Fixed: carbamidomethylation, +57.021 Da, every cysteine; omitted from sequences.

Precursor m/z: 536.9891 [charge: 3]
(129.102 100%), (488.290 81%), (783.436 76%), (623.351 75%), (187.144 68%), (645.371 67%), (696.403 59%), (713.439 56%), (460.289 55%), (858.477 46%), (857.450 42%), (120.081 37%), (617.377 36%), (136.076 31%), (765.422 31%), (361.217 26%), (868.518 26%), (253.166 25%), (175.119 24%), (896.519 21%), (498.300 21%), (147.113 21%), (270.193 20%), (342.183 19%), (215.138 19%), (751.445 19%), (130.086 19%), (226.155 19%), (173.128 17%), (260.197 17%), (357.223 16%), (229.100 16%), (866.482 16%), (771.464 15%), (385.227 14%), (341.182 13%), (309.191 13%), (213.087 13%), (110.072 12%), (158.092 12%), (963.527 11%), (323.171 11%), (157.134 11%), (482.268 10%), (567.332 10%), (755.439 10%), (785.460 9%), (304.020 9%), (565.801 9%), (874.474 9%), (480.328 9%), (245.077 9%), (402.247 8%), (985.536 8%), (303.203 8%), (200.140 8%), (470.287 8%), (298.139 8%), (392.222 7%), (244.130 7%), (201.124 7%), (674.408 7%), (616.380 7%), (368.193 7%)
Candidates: {"LRPLTDSIPKPMLK": "99%"}
Mods: none; Error: +1.4 ppm; Intensity explained: 41%; Bonds covered: 9 of 13; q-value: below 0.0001; Source protein: CBS domain protein (HCBAA847_0763, A0AAI8MM15); Neutral mass: 1607.945 Da; Order not fixed by the main ion series: L1-R2, P3-L4, T5-D6, P11-M12
Matched peaks:
y1-H2O	129.10
y4	488.29
b7	783.44
b6	696.40
y6	713.44
b7-H2O	765.42
b2-NH3	253.17
b3-H2O²⁺	175.12
b8	896.52
y1	147.11
b2	270.19
internal-PML	342.18
y1-NH3	130.09
y2	260.20
y6²⁺	357.22
internal-PKPML	567.33
a7	755.44
b4	480.33
b7²⁺	392.22
y5	616.38
Probably co-isolated: LRDLFPDKYVSVR (3+), giving y3 361.22, y4 460.29, b4 498.30, y5 623.35, b5 645.37, y6 751.45, b7 857.45, y8 963.53

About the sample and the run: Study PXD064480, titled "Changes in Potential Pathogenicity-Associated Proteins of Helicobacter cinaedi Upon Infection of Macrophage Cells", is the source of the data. The sample was obtained from Helicobacter cinaedi CCUG 18818 = ATCC BAA-847. The sample: strain: ATCC BAA-847. The proteins were cleaved with trypsin. The mass spectrometer used for acquisition was Q Exactive HF.